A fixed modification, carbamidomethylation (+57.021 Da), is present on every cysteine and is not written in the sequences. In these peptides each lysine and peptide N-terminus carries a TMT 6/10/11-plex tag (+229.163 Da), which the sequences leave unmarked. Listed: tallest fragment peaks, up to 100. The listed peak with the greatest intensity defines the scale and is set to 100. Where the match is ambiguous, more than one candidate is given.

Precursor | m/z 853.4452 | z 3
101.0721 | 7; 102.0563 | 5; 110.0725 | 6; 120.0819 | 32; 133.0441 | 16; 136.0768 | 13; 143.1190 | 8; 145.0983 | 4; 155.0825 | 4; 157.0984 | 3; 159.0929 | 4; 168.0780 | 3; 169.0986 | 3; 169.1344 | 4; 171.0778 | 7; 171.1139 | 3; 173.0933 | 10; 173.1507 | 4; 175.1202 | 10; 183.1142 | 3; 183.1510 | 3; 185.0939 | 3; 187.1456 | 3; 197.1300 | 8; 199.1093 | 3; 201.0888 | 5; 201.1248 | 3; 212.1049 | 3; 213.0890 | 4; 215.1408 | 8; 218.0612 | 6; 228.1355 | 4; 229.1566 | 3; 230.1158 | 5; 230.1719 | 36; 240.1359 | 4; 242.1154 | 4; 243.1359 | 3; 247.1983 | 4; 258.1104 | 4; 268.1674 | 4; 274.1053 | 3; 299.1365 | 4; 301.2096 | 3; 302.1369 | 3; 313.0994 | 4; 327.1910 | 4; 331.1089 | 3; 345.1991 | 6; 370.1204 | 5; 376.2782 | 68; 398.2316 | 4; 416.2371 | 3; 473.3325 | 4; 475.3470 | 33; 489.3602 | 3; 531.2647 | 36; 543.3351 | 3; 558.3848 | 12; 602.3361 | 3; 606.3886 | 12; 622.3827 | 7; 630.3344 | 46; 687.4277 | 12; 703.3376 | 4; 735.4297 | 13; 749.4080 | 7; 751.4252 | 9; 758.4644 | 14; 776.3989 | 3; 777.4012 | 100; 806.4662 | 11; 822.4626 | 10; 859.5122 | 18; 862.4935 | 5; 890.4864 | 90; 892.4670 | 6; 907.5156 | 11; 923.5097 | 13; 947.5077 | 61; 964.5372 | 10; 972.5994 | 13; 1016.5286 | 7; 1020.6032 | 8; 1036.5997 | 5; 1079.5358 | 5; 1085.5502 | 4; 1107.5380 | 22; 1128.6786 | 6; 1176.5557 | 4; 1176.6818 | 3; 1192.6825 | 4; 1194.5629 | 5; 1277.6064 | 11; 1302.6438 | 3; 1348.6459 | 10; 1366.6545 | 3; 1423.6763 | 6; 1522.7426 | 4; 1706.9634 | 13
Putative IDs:
1. DADVFLGCSTAGVLTAEM[Oxidation]VK	very strong, 99%
PTMs: oxidation on M18 | Calculated mass: 2557.3174 Da | Explained intensity: 75% | Bonds covered: 18 of 19 | Protein's organism: Cupriavidus necator | Observed mass: 2557.314 Da
Peak labels: 376.2782 is y1+, 475.3470 is y2+, 622.3827 is y3+, 751.4252 is y4+, 822.4626 is y5+, 923.5097 is y6+, 1036.5997 is y7+, 1192.6825 is y9+, 345.1991 is b1+, 416.2371 is b2+, 531.2647 is b3+, 630.3344 is b4+, 777.4012 is b5+, 890.4864 is b6+, 947.5077 is b7+, 1107.5380 is b8+, 1194.5629 is b9+, 1366.6545 is b11+, 1423.6763 is b12+, 1522.7426 is b13+, 558.3848 is y3-CH4SO+, 687.4277 is y4-CH4SO+, 758.4644 is y5-CH4SO+, 859.5122 is y6-CH4SO+, 972.5994 is y7-CH4SO+, 1176.5557 is b9-H2O+, 1277.6064 is b10-H2O+, 1348.6459 is b11-H2O+, 602.3361 is a4+, 749.4080 is a5+, 862.4935 is a6+, 143.1190 is internal LG-CO, 145.0983 is internal TA-CO, 155.0825 is internal TA-H2O, 157.0984 is internal GV, 171.1139 is internal LG, 173.0933 is internal TA, 187.1456 is internal LT-CO, 197.1300 is internal LT-H2O, 201.0888 is internal AE, 212.1049 is internal TAG-H2O, 215.1408 is internal LT, 218.0612 is internal GC, 228.1355 is internal AGV, 230.1158 is internal TAG, 302.1369 is internal TAE, 102.0563 is immonium E, 120.0819 is immonium F, 133.0441 is immonium C(cam), 230.1719 is cleaved tag

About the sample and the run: The sample comes from Cupriavidus necator H16. Conditions of this sample: strain: H16; material: cells. The proteins were cleaved with trypsin. Analysis was carried out on Q Exactive. Multiply charged fragments may be listed at their singly charged m/z, since the data were charge-deconvoluted.